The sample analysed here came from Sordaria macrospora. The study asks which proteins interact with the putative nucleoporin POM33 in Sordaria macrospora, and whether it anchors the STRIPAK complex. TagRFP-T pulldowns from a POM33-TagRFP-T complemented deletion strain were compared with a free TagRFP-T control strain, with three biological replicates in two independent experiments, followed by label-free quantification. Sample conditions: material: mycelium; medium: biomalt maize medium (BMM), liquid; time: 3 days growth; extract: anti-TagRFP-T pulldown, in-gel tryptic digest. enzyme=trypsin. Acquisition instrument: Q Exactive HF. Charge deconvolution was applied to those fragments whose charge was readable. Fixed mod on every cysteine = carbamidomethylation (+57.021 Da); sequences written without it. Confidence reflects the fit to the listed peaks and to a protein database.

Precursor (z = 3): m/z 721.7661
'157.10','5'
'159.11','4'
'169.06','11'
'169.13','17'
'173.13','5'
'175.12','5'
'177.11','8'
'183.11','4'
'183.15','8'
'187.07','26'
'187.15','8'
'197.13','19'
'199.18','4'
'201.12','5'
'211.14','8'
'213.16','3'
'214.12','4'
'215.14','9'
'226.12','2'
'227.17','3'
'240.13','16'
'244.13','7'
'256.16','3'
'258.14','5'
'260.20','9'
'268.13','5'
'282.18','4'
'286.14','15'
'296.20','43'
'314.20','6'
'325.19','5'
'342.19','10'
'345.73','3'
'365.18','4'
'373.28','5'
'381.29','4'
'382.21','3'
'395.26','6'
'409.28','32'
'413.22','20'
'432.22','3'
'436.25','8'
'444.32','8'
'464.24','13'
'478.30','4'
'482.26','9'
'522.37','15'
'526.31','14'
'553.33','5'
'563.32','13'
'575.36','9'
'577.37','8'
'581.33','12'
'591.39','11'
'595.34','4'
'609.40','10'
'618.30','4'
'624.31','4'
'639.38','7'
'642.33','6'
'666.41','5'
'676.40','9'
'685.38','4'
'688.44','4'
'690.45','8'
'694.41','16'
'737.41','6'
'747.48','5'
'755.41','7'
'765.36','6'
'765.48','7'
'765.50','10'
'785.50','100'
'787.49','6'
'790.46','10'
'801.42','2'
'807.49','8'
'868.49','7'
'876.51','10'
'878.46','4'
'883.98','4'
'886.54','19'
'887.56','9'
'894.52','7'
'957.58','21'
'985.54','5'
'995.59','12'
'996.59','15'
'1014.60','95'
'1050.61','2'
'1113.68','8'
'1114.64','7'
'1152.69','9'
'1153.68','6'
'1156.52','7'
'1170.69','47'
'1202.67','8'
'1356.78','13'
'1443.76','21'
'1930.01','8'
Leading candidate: EGVPVVLISVGVGATPLMAILK
Conf.: secure, 99%
Alternative assignments: n/a
Modified residues: none
Mass error: +0.7 ppm
Bond coverage: 18 of 21
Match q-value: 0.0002
Taxon: Sordaria macrospora
Precursor neutral mass: 2162.276 Da
Residues the ladder does not order: E1-G2, P4-V5, L21-K22
Peak assignments: y2 = 260.20, y3 = 373.28, y3++ = 187.15, y4 = 444.32, y5 = 575.36, y6 = 688.44, y7 = 785.50, y8 = 886.54, y9 = 957.58, y10 = 1014.60, y11 = 1113.68, y12 = 1170.69, y14 = 1356.78, b2 = 187.07, b3 = 286.14, b5 = 482.26, b6 = 581.33, b7 = 694.41, b8 = 807.49, b9 = 894.52, b11 = 1050.61, y10-H2O = 996.59, y12-H2O = 1152.69, y12-NH3 = 1153.68, b2-H2O = 169.06, b3-H2O = 268.13, b4-H2O = 365.18, b5-H2O = 464.24, b6-H2O = 563.32, b7-H2O = 676.40, b9-H2O = 876.51, a3 = 258.14, a6 = 553.33, GV internal = 157.10, VP-CO internal = 169.13, IS-CO internal = 173.13, IS-H2O internal = 183.11, PL-CO internal = 183.15, VP internal = 197.13, LI-CO internal = 199.18, IS internal = 201.12, PL internal = 211.14, VL internal = 213.16, GVG internal = 214.12, SVG-H2O internal = 226.12, LI internal = 227.17, SVG internal = 244.13, VPV internal = 296.20, PLM internal = 342.19, VPVV internal = 395.26, PVVL internal = 409.28, PLMA internal = 413.22, PVVLI internal = 522.37, PLMAI internal = 526.31, PVVLIS internal = 609.40, PLMAIL internal = 639.38